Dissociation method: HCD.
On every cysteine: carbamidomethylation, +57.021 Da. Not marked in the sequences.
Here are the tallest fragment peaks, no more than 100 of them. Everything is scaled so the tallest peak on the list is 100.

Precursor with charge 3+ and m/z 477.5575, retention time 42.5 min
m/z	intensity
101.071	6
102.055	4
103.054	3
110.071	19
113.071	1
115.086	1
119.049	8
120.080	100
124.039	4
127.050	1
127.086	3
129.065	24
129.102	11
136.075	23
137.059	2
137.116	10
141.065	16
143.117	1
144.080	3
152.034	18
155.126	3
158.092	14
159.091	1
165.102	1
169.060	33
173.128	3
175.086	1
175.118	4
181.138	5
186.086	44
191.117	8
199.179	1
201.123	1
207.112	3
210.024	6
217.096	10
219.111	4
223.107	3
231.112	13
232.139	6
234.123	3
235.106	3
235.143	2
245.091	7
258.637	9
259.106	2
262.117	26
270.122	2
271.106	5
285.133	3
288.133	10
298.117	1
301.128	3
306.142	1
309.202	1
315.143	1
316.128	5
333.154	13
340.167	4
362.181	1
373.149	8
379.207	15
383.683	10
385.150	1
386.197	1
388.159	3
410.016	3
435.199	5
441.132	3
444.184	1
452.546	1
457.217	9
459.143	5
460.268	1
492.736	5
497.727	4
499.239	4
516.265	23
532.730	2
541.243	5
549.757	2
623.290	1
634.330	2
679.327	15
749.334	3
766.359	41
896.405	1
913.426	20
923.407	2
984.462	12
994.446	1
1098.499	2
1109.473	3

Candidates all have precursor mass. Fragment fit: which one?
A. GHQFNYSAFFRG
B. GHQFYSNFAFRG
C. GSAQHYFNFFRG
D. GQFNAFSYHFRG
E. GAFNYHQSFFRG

Option D.

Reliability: high
Assignments: y2 at 232.139, y3 at 379.207, y4 at 516.265, y4^2 at 258.637, y5 at 679.327, y5^2 at 340.167, y6 at 766.359, y6^2 at 383.683, y7 at 913.426, y7^2 at 457.217, y8 at 984.462, y8^2 at 492.736, y9 at 1098.499, y9^2 at 549.757, y10^2 at 623.290, b2 at 186.086, b3 at 333.154, y3-NH3 at 362.181, y4-NH3 at 499.239, y6-NH3 at 749.334, y7-NH3 at 896.405, y9-NH3^2 at 541.243, b2-NH3 at 169.060, b3-H2O at 315.143, b3-NH3 at 316.128, a2 at 158.092, int. AF-CO at 191.117, int. FS-CO at 207.112, int. FS-H2O at 217.096, int. AF at 219.111, int. FN-CO at 234.123, int. FS at 235.106, int. FN at 262.117, int. HF at 285.133, int. AFS-H2O at 288.133, int. YH at 301.128, int. AFS at 306.142, int. SYH at 388.159, immonium Q at 101.071, immonium H at 110.071, immonium F at 120.080, immonium Y at 136.075